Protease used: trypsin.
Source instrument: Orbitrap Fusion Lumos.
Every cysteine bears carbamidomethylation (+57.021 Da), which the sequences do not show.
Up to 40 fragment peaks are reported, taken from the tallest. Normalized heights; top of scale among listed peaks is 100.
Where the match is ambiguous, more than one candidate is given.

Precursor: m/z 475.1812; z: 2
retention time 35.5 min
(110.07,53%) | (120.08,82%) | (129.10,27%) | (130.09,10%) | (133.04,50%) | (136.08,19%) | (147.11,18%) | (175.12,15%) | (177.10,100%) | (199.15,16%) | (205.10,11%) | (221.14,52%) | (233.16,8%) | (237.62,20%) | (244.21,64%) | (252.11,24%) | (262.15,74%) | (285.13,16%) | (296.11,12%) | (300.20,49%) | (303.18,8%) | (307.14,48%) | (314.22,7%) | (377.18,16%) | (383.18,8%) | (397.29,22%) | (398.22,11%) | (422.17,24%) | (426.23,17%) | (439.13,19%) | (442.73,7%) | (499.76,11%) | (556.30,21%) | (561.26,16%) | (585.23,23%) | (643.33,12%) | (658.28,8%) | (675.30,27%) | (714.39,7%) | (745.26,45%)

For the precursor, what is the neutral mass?
Subtract 1.00728 from the m/z and multiply the result by 2: 948.348 Da.

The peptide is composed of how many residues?
7 residues long.

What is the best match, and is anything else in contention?
GFCYDCK
Conf.: confident

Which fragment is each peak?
[(177.10, "a2"), (120.08, "imm(F)"), (133.04, "imm(C(cam))"), (307.14, "y2"), (745.26, "y5"), (129.10, "y1-H2O"), (422.17, "y3"), (585.23, "y4"), (439.13, "internal-CYD"), (136.08, "imm(Y)"), (147.11, "y1"), (205.10, "b2"), (130.09, "y1-NH3")]